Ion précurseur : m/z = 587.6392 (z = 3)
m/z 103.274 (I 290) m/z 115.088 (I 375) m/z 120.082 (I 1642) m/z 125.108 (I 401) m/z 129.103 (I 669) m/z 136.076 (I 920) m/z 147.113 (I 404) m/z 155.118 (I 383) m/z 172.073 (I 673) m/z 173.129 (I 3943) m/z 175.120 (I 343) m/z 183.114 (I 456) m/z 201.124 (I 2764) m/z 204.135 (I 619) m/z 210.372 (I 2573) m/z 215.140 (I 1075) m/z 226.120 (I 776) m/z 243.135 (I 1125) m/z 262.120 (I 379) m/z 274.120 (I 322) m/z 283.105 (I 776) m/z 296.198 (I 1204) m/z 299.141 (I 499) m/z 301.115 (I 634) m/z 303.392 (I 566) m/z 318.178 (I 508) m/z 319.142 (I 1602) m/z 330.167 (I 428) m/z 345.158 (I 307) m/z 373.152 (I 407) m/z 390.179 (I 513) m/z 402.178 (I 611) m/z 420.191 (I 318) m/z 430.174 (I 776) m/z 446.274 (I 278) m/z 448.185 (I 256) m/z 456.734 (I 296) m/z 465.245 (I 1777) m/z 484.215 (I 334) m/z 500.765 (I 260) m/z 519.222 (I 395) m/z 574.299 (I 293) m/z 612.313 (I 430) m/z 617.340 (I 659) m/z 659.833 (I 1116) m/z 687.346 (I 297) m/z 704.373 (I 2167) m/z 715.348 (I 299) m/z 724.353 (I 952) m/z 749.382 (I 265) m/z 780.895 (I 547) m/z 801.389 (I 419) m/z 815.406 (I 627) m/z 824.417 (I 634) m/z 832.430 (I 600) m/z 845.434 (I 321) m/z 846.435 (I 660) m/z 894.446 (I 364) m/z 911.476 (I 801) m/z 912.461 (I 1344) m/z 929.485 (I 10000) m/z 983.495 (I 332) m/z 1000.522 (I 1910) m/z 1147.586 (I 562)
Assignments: y1 +K 147.113 | y2 +G 204.135 | y3 +N 318.178 | y4 +K 446.274 | y6 +GN 617.340 | y7 +S 704.373 | y9^2 +PQ 465.245 | y10 +A 1000.522 | y10^2 500.765 | y11 +F 1147.586 | y11^2 574.299 | y13^2 +GN 659.833 | y14^2 +E 724.353 | y15^2 +L 780.895 | y16^2 +S 824.417 | b2 +LS 201.124 | b8 832.430 | b9 +P 929.485 | y1-H2O 129.103 | y7-NH3 687.346 | y9-NH3^2 456.734 | y10-NH3 983.495 | y14-H2O^2 715.348 | b2-H2O 183.114 | b3-H2O 296.198 | a2 173.129 | int GN 172.073 | int LE-CO 215.140 | int PQ 226.120 | int LE 243.135 | int NF 262.120 | int EGN-H2O 283.105 | int EGN 301.115 | int GNF 319.142 | int SLE 330.167 | int GNFA 390.179 | int EGNF 448.185 | int PQSGN 484.215 | int PQSGNK 612.313 | immonium F 120.082
Best hit: LSLEGNFAPQSGNKNGK
Certainty: 0.99
Competing matches: nothing close
Modified residues: none; Elemental formula: C75H121N23O26; Monoisotopic mass: 1759.8853 Da; Error: +5.9 ppm; Share of listed intensity explained: 76%; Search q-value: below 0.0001; Source protein: Voltage-dependent anion-selective channel (porin, Q94920); Protein positions: 96-112; Neutral mass: 1759.896 Da; Stretches of unproven order: G5-N6, G12-N13

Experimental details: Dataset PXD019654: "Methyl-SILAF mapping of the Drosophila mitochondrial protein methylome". The material is from Drosophila melanogaster. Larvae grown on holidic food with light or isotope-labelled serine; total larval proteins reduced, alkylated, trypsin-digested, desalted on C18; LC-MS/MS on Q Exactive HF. Digestion protease: trypsin. Peptide fragmentation: HCD.